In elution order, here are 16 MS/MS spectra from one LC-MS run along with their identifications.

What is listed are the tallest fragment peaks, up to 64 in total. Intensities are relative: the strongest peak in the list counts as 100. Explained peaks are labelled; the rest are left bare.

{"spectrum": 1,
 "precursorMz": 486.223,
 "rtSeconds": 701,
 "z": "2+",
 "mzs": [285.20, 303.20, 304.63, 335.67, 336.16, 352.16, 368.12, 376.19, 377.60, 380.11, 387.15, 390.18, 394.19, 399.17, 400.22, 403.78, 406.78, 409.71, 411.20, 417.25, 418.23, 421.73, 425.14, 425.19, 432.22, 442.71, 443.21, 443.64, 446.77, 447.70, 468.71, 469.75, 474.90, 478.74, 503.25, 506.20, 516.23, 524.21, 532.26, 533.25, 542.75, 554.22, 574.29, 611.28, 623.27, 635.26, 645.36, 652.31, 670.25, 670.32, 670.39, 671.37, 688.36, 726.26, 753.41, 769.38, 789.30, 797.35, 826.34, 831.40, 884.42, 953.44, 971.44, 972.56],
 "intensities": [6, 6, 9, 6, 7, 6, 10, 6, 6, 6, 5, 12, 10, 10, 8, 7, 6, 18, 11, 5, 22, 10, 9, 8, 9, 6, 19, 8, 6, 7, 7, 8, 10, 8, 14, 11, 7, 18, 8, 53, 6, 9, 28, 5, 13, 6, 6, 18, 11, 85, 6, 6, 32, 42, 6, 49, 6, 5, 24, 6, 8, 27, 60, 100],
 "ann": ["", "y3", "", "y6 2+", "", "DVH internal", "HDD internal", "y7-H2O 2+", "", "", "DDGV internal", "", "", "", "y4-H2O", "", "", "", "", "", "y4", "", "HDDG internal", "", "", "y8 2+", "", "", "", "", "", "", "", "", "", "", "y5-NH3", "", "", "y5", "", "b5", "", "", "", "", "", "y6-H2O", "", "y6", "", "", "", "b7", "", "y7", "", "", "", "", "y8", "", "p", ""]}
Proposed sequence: SDVHDDGVK 99%
Elemental formula: C39H62N12O17; Intensity explained: 42%

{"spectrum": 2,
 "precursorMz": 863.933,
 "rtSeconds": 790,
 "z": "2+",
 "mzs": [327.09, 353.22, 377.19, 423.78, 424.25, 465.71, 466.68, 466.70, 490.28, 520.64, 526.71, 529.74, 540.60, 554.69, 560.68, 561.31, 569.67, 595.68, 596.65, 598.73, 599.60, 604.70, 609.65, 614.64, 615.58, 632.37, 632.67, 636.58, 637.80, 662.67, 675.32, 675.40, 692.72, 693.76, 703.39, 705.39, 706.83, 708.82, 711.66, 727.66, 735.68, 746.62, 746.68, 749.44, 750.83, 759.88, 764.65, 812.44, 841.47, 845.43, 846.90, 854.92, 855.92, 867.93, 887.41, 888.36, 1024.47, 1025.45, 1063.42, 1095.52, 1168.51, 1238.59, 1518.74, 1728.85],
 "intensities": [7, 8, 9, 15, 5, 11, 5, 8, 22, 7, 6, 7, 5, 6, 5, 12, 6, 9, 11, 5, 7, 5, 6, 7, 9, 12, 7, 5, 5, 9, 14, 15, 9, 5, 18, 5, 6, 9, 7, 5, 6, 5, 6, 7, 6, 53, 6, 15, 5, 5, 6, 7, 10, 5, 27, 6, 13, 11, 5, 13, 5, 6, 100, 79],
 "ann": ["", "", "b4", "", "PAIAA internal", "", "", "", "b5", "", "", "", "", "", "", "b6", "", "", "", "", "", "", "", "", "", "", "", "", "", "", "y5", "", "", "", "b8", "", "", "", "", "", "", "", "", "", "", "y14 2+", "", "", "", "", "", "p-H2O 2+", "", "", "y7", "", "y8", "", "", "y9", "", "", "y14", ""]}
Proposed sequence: AHPAIAAAHPDHHPER 99%
Elemental formula: C75H111N27O21; Intensity explained: 39%

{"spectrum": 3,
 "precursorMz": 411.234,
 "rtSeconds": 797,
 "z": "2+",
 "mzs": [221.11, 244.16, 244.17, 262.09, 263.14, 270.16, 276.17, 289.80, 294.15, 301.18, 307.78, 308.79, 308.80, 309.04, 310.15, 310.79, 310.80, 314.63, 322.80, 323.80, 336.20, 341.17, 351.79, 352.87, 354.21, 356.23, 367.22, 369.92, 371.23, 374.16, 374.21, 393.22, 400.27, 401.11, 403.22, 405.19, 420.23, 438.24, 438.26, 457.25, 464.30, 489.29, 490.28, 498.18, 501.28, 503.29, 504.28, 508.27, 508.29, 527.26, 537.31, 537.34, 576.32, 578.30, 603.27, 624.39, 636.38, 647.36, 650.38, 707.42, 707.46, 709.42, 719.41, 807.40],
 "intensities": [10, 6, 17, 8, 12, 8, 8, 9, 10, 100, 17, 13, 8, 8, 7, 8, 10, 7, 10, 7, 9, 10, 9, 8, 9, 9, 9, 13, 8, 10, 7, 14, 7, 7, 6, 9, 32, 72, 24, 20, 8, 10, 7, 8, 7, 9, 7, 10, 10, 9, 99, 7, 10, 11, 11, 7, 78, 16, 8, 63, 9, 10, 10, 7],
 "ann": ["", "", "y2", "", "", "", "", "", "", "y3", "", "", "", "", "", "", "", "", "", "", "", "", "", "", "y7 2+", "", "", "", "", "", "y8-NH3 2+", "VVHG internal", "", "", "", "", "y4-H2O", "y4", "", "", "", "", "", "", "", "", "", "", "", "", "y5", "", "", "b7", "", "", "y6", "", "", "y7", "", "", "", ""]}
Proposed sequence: GGAVVHGPK 99%
Elemental formula: C36H60N12O10; Intensity explained: 50%

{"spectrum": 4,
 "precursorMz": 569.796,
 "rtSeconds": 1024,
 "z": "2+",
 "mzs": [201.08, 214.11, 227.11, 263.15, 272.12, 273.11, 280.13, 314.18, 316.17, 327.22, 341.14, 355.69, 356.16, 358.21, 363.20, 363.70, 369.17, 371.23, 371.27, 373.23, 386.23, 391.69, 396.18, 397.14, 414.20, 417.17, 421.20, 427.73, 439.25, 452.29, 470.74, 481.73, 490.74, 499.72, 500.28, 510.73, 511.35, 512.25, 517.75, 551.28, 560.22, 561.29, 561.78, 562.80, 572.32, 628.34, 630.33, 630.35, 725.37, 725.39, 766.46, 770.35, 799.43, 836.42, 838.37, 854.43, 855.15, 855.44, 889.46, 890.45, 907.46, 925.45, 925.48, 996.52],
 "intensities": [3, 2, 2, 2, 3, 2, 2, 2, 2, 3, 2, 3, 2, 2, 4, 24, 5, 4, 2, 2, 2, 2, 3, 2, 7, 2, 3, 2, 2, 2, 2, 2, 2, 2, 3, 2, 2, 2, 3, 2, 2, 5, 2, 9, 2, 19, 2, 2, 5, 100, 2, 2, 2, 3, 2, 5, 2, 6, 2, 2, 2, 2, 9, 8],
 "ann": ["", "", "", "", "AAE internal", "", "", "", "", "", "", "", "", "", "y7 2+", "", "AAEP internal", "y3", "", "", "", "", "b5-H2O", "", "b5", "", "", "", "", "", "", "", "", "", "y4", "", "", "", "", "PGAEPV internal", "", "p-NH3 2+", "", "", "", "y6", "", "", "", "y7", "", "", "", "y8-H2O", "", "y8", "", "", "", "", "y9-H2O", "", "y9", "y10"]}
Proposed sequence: AAAAEPGAEPVR 99%
Elemental formula: C48H79N15O17; Intensity explained: 57%

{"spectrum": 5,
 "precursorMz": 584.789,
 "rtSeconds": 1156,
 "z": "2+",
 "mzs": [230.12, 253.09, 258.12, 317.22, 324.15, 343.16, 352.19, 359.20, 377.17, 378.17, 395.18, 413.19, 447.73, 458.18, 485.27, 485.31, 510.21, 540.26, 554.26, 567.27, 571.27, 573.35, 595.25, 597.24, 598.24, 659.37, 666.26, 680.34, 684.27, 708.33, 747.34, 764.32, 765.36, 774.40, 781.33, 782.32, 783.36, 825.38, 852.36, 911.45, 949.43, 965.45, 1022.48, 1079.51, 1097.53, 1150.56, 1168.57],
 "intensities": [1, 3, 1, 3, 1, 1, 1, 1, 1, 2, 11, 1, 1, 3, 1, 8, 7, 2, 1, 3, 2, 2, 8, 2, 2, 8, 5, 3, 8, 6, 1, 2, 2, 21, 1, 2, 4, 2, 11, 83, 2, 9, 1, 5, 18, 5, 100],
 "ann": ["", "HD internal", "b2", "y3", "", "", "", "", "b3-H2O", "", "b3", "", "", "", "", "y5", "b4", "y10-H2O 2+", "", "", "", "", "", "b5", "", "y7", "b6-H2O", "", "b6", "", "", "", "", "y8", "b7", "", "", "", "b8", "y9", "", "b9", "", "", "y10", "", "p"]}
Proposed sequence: AWHDSSPAIGK 99%
Elemental formula: C52H77N15O16; Intensity explained: 82%

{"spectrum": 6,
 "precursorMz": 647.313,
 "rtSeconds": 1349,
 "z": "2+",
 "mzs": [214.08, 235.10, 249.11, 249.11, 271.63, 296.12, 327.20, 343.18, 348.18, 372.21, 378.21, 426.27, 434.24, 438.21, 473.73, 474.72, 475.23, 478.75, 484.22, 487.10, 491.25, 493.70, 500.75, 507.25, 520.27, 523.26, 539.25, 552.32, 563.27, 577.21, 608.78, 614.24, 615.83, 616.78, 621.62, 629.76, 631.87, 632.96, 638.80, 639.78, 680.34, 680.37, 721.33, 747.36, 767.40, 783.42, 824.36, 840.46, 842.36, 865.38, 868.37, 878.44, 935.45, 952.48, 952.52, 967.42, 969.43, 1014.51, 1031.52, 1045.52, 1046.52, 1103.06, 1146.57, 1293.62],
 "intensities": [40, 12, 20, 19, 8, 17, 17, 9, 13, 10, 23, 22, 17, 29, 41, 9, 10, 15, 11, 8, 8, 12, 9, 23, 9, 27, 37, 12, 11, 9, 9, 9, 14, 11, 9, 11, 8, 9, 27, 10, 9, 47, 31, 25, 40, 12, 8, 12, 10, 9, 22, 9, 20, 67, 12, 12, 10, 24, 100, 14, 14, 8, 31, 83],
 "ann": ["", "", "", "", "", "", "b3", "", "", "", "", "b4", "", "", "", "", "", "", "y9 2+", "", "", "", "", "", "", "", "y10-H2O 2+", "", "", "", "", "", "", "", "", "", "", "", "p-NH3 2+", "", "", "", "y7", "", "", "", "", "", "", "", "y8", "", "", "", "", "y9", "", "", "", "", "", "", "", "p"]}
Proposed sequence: VVQVM[Oxidation]ASMAGER 90%
Elemental formula: C52H92N16O18S2; Intensity explained: 21%

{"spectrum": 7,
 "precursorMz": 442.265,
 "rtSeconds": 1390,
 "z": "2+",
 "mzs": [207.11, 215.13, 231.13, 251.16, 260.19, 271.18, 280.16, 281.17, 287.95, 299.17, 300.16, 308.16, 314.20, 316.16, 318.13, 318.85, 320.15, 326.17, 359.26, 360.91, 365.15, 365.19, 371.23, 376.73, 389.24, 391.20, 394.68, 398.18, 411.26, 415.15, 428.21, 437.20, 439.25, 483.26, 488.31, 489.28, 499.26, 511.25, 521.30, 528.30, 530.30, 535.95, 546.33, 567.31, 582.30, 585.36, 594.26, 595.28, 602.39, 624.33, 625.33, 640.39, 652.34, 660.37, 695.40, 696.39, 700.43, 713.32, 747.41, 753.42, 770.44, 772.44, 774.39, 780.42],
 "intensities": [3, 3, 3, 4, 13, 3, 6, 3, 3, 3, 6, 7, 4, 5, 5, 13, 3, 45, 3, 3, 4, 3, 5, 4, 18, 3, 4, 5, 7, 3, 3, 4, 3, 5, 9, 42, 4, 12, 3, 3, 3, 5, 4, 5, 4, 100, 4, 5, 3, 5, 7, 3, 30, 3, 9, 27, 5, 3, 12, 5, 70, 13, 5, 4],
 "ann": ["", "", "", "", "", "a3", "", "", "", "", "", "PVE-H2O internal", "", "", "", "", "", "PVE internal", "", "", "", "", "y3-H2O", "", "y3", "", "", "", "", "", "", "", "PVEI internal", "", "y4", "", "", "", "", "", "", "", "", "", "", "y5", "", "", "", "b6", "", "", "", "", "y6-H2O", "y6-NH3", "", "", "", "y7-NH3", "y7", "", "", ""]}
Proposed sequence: IGQPVEIK 98%
Elemental formula: C40H70N10O12; Intensity explained: 50%

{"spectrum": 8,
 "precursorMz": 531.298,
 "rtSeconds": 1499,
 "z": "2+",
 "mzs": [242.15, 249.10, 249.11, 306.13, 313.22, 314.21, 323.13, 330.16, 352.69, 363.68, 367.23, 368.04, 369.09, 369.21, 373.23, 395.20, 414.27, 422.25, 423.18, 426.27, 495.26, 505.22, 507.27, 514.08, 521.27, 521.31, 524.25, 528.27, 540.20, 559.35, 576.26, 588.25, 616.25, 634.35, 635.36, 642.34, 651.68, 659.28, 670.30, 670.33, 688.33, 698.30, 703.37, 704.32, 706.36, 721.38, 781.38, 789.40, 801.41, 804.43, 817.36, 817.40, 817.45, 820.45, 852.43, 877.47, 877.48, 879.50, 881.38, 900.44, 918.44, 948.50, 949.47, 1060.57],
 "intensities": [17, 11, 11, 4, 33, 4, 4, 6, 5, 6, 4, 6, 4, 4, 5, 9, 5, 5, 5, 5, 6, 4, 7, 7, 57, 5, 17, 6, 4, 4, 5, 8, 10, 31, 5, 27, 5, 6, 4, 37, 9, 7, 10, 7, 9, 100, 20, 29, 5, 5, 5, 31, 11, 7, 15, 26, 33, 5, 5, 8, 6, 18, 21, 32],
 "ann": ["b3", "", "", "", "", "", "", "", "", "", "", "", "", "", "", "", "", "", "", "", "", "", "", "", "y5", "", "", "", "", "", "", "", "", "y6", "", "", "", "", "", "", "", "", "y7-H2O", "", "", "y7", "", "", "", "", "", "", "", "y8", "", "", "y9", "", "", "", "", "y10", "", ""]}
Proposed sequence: LAGVSISTASR 99%
Elemental formula: C44H80N14O16; Intensity explained: 33%

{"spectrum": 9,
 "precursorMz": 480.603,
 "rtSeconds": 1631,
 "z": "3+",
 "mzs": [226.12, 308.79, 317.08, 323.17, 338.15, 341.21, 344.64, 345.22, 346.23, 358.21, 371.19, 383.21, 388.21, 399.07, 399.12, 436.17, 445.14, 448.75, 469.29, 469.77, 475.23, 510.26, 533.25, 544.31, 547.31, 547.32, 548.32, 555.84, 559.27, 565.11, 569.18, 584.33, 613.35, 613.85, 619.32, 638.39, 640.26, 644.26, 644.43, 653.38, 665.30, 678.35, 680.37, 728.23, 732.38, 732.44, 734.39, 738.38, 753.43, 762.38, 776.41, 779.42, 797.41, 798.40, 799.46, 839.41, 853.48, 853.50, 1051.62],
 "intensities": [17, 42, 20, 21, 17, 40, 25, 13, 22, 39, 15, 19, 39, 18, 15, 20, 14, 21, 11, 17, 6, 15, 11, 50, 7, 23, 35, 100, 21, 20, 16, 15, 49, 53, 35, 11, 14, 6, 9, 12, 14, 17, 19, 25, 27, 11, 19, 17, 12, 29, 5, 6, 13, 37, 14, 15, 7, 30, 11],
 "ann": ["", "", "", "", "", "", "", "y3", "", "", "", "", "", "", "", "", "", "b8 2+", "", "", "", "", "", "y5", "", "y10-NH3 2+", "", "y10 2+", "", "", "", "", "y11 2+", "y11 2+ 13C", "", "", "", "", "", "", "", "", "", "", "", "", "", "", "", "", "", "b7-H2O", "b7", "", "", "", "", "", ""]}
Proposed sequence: DVDTRPLVAQGLR 90%
Elemental formula: C61H106N20O20; Intensity explained: 26%

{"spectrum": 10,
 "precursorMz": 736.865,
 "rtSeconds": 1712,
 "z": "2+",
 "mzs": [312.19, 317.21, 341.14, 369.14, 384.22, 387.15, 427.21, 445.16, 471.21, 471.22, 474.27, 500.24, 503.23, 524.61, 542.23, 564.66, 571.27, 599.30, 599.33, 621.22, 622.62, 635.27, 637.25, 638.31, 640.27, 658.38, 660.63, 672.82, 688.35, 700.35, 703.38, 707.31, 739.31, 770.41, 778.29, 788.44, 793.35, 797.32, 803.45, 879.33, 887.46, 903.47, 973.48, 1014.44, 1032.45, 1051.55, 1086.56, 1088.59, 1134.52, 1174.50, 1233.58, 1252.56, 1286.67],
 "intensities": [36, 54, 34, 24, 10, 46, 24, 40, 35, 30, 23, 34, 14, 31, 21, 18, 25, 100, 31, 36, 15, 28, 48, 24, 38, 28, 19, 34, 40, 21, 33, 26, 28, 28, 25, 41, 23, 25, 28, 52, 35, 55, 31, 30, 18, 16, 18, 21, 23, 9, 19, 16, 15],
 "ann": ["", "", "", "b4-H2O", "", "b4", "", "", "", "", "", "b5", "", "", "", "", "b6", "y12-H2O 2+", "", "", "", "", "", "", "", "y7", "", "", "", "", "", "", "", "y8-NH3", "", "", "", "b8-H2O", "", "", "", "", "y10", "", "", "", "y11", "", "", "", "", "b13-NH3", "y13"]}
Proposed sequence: EGAEIADEAGNVIGK 90%
Elemental formula: C61H101N17O25; Intensity explained: 25%

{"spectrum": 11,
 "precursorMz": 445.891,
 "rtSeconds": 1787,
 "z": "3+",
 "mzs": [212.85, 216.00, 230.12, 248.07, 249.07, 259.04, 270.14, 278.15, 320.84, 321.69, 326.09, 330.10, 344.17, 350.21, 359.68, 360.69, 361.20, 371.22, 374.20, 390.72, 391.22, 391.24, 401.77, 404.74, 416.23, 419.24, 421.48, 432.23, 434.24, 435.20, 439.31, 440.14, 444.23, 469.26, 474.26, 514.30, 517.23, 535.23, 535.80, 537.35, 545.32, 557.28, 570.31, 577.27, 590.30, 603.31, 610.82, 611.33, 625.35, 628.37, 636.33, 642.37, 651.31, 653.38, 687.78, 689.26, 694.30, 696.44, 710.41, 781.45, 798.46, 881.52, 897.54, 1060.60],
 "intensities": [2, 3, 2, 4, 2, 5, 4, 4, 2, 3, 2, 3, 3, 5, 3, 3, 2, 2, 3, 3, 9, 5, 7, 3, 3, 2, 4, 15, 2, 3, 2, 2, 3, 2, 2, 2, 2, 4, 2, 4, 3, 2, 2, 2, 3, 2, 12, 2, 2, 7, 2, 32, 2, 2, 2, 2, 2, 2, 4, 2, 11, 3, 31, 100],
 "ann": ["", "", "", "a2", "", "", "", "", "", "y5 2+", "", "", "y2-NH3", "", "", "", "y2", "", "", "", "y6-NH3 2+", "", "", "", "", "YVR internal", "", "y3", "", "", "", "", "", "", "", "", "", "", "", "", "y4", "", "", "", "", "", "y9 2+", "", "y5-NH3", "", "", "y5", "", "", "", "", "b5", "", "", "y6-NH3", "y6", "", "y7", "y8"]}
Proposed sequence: DC[Carbamidomethyl]YVRPIAWR 99%
Elemental formula: C60H90N18O15S; Intensity explained: 62%

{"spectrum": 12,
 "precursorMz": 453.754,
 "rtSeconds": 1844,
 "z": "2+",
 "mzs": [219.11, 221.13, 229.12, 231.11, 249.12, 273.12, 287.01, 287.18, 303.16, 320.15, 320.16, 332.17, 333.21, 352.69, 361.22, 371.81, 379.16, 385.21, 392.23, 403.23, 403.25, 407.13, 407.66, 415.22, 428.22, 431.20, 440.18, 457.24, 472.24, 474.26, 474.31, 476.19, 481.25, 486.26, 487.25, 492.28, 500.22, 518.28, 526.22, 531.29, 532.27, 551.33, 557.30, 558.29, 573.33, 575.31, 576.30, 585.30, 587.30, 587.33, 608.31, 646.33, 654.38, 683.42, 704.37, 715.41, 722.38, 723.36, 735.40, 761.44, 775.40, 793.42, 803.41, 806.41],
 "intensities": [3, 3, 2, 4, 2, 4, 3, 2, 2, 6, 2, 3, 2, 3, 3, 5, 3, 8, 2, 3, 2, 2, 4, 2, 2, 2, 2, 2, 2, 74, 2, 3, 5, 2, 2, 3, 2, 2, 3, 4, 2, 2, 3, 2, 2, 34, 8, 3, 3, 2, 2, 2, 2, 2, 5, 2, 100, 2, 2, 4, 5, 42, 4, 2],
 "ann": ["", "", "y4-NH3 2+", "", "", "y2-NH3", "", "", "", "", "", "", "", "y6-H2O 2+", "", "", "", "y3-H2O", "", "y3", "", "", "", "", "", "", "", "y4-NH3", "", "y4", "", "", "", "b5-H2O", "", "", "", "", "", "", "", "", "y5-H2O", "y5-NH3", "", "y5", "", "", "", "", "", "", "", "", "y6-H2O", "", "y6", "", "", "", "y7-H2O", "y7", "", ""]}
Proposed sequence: LAFTAIDR 99%
Elemental formula: C41H67N11O12; Intensity explained: 68%

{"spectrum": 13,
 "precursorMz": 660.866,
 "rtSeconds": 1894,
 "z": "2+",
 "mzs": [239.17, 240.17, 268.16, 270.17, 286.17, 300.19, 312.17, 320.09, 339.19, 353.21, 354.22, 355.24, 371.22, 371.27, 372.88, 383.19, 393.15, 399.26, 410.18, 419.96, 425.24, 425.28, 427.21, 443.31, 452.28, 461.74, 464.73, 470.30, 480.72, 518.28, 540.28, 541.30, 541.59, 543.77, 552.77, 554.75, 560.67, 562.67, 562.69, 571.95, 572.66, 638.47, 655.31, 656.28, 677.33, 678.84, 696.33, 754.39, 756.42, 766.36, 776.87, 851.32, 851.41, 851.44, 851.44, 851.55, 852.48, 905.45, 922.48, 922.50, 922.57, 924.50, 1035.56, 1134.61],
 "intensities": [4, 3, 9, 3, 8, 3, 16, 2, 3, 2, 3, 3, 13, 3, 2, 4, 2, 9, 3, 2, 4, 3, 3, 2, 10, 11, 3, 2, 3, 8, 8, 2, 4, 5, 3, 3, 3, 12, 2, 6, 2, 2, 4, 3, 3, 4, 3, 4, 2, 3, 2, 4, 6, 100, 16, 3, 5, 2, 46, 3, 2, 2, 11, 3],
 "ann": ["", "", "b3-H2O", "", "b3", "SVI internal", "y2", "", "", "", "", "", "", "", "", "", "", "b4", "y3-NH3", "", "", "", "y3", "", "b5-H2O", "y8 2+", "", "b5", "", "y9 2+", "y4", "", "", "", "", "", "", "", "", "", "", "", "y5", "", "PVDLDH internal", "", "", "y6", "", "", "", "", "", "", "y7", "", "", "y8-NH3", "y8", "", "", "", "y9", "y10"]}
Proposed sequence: VSVIAPVDLDHR 99%
Elemental formula: C58H97N17O18; Intensity explained: 42%

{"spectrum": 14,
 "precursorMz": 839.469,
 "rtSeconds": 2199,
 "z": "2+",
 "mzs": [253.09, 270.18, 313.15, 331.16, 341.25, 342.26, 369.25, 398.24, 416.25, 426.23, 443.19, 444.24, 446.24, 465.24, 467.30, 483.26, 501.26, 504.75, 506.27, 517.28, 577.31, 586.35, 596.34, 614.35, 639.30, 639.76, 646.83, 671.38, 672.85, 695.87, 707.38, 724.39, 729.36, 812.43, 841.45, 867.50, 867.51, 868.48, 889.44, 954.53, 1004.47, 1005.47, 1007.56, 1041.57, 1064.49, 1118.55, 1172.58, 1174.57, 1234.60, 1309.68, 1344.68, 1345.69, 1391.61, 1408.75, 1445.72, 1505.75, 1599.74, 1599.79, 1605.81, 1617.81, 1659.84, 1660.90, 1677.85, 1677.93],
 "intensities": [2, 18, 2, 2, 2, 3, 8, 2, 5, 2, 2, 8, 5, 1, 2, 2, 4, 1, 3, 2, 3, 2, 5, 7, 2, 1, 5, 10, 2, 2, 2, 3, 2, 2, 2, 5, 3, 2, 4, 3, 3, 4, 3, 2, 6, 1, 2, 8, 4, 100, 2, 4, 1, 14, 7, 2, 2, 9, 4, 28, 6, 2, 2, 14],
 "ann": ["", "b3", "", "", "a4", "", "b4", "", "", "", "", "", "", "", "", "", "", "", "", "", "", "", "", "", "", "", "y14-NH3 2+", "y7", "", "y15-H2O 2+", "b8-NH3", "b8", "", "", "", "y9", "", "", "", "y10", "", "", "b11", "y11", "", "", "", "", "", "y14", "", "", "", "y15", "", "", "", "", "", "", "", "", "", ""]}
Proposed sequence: GVIVPGNSSPVPALSAGR 90%
Elemental formula: C73H124N22O23; Intensity explained: 47%

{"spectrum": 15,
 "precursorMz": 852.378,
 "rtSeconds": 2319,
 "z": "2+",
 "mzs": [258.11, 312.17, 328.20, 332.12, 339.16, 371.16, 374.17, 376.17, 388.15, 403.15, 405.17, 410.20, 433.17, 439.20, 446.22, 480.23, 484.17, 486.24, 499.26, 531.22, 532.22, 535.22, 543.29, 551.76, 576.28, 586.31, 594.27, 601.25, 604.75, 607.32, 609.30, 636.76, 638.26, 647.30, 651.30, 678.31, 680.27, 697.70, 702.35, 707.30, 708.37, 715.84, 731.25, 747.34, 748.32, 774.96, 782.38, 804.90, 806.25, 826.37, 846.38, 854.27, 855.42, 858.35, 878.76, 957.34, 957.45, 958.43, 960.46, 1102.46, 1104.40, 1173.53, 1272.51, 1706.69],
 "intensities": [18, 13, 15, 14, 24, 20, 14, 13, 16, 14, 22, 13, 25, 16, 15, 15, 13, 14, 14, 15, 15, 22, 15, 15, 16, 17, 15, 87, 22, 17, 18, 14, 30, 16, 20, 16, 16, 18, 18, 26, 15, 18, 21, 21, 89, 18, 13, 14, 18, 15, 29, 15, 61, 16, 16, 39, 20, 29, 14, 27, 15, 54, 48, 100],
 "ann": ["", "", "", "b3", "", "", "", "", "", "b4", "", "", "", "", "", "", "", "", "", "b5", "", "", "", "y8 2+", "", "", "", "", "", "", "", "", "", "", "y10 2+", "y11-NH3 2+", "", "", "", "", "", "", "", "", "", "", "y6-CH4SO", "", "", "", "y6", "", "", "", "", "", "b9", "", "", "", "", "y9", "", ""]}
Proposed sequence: [Gln->pyro-Glu]-QYGAQAQQVFDM[Oxidation]YR 90%
Elemental formula: C75H106N20O24S; Intensity explained: 14%

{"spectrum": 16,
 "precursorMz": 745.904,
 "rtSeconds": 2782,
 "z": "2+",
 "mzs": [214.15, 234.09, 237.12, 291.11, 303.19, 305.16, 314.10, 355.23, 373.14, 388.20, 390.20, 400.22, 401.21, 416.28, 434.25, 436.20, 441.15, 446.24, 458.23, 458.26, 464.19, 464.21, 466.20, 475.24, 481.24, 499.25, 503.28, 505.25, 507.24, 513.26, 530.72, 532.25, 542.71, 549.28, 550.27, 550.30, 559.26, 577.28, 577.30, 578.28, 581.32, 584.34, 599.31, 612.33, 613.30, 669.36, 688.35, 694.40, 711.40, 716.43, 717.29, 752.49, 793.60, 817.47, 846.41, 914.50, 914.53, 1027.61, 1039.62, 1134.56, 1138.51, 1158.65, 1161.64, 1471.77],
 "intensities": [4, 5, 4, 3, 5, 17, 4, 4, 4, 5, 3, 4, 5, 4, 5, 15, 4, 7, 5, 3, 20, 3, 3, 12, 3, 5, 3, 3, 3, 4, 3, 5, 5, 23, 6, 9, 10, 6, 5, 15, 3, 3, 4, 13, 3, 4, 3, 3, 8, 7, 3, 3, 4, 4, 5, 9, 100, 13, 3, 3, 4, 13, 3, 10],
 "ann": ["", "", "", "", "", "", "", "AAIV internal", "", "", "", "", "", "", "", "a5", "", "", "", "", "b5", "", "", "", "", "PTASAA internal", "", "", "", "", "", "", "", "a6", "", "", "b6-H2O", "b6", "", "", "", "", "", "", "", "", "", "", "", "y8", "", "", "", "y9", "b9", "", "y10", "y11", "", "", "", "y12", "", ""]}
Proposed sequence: GAGFMLPTASAAIVGK 90%
Elemental formula: C67H111N17O19S; Intensity explained: 46%

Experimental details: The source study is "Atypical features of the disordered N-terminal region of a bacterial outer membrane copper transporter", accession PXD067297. The sample analysed here came from Caulobacter vibrioides NA1000. Caulobacter vibrioides strains with mutated or truncated PcoB (outer membrane copper transporter) and PcoA were compared by proteomics of periplasmic/outer membrane fractions. The study asks how the PcoB N-terminal domain affects PcoA and PcoB abundance and stability. The sample: strain: NA1000; medium: PYE. The proteins had been digested by trypsin. The experiment used timsTOF Pro as its mass spectrometer.